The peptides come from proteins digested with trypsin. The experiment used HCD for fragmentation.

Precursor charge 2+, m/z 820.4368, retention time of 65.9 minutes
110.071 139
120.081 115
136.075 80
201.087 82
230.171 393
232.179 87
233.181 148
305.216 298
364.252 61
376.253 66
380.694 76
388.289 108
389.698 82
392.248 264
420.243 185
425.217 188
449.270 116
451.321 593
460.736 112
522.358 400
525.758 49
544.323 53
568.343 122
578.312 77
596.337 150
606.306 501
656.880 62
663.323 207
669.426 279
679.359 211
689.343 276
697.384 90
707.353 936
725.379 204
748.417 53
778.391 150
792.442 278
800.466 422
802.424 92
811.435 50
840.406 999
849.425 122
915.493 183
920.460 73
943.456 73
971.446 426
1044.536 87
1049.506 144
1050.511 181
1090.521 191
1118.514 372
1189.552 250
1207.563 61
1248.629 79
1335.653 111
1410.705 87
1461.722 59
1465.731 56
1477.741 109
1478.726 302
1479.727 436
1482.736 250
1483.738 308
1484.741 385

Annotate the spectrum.
y1 +K[TMTpro] at 451.32 | y2 +A at 522.36 | y3 +F at 669.43 | y4 +M at 800.47 | y5 +D at 915.49 | y6 +E at 1044.54 | y8 +GF at 1248.63 | b1 +[TMTpro]-S at 392.25 | b2 +G at 449.27 | b3 +F at 596.34 | b4 +E at 725.38 | b5 +D at 840.41 | b6 +M at 971.45 | b7 +F at 1118.51 | b8 +A at 1189.55 | a1 at 364.25 | a3 at 568.34 | a4 at 697.38 | a6 at 943.46 | a7 at 1090.52 | parent-H2O++ at 811.44 | immonium F at 120.08 | intact tag at 305.22

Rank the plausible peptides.
[TMTpro]-SGFEDMFAK[TMTpro] - 99%

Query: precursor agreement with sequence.
Referenced to the computed m/z of 820.4359, the error is +1.1 ppm.

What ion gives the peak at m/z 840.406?
The ion b5 gives the peak at m/z 840.406; it corresponds to the first 5 residues (SGFED), charge 1+.

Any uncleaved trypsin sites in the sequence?
No missed sites.

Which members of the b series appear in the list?
b1, b2, b3, b4, b5, b6, b7 and b8.